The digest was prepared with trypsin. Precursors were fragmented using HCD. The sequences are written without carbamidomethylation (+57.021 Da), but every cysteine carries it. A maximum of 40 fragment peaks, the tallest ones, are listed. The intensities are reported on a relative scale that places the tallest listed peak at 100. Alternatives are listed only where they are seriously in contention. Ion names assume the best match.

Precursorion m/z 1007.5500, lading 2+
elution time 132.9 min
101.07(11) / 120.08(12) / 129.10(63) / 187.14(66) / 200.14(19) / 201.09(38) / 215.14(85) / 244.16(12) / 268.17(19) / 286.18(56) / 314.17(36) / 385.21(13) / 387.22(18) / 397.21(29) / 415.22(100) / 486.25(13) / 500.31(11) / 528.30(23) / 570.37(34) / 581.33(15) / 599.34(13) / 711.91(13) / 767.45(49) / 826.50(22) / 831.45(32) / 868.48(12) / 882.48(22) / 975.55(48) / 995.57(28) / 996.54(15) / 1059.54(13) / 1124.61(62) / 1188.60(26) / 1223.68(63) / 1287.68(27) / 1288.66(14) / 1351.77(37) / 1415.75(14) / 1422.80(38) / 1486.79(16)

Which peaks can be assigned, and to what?
y5	570.37
y7	831.45
y9	1059.54
y10	1188.60
y11	1287.68
y12	1415.75
y13	1486.79
b2	215.14
b3	286.18
b4	415.22
b5	528.30
b6	599.34
b8	826.50
y1-H2O	129.10
y7-CH4SO	767.45
y8-CH4SO	882.48
y9-CH4SO	995.57
y10-CH4SO	1124.61
y11-CH4SO	1223.68
y12-CH4SO	1351.77
y13-CH4SO	1422.80
b3-H2O	268.17
b4-H2O	397.21
b6-H2O	581.33
a2	187.14
a4	387.22
a5	500.31
p-CH4SO²⁺	975.55
int. AK	200.14
int. AE	201.09
int. LAE	314.17
int. AEIA	385.21

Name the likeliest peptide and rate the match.
TLAEIAKVELDNM[Oxidation]PLRGK
Confidence: confident
Runners-up: n/a